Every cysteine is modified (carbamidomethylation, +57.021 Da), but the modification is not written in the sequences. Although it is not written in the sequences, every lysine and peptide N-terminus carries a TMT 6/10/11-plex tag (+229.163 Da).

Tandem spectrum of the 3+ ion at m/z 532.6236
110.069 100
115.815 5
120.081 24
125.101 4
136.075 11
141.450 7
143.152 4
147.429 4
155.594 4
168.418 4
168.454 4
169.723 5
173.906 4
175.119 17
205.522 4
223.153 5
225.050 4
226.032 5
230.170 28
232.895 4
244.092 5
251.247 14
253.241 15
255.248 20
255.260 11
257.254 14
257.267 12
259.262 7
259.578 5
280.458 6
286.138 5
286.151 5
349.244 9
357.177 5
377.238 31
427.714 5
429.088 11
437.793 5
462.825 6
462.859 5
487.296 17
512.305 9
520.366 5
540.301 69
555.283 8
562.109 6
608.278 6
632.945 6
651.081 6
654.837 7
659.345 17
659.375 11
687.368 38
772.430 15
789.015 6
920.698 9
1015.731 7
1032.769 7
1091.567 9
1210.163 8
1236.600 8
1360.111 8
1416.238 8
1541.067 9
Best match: FYFHLGDALQR - 99%
Elemental formula: C73[13C]4H111N18[15N]O18
Bond coverage: 7 of 10
From protein: Un-named hu7910 (A0A3Q2CVJ3)
Residues: 258-268
Organism: Cyprinodon variegatus
Neutral mass: 1594.849 Da
Order not fixed by the main ion series: G6-D7, A8-Q10
Ion assignments:
110.07  imm H
120.08  imm F
136.08  imm Y
175.12  y1
230.17  whole tag
244.09  int GDA
286.14  int LGD
286.15  y2-NH3
349.24  a1
357.18  int LGDA
377.24  b1
487.30  y4
512.31  a2
540.30  b2
555.28  b7++
659.35  y6
659.38  a3
687.37  b3
772.43  y7

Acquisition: Source organism: Cyprinodon variegatus. Proteins were digested with trypsin. Acquisition instrument: LTQ Orbitrap Elite.